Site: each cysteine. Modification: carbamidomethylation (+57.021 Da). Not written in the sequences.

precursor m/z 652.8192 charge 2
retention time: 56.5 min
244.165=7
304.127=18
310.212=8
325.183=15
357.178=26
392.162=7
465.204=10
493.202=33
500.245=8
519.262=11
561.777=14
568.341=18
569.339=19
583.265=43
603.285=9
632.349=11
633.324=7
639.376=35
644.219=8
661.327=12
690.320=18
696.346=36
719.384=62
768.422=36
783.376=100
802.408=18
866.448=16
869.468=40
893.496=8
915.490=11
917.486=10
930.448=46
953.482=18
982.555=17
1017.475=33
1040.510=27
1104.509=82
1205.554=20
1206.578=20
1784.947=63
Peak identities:
mz,ion
583.265,y4
696.346,y5
783.376,y6
930.448,y7
1017.475,y8
1104.509,y9
1205.554,y10
603.285,y10(2+)
519.262,y4-CH4SO
632.349,y5-CH4SO
719.384,y6-CH4SO
866.448,y7-CH4SO
953.482,y8-CH4SO
1040.510,y9-CH4SO
357.178,b4-H2O
Proposed peptide: VTSSFSLNM(+15.99)FR
ID confidence: secure, 99%
Next best: none
Modifications: oxidation on M9 | Intensity explained: 54% | Cleavages seen: 7 of 10 | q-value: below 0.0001 | Species: Bos taurus | Order not fixed by the main ion series: N8-R11
Probably mixed in: VAPEEHPVLLTEAPLNPK/3 at m/z 652.02, with y2 244.165, y5 568.341, y6 639.376, y7 768.422, y8 869.468, y9 982.555

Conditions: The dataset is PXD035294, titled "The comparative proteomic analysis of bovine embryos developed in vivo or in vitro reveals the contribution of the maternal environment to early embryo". The specimen is from Bos taurus. Protein cleavage by trypsin. Instrument of acquisition: timsTOF.